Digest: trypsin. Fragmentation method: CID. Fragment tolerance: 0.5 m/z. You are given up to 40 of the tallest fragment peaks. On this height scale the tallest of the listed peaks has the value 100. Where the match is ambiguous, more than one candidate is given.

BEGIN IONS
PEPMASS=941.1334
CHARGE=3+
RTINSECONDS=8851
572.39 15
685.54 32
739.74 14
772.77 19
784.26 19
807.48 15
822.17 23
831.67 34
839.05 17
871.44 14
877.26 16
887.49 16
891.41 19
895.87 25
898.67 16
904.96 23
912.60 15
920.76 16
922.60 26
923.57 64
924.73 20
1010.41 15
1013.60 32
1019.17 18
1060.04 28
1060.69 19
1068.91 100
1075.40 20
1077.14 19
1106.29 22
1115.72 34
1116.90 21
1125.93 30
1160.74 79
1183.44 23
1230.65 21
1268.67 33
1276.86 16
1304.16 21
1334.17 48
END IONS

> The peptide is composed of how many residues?
Peptide length = 24 residues.

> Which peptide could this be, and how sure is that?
{"TIFTEFDPDK[Label:13C(6)15N(2)]MTQVFDNVITNAMK[Label:13C(6)15N(2)]": "99%"}

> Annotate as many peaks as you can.
572.39 = y5, 685.54 = y6, 831.67 = b14^2+, 898.67 = y8, 904.96 = b15^2+, 1013.60 = y9, 1068.91 = b18^2+, 1115.72 = y19^2+, 1125.93 = b19^2+, 1160.74 = y10, 1230.65 = y21^2+, 1268.67 = b22^2+, 1304.16 = y22^2+, 1334.17 = b23^2+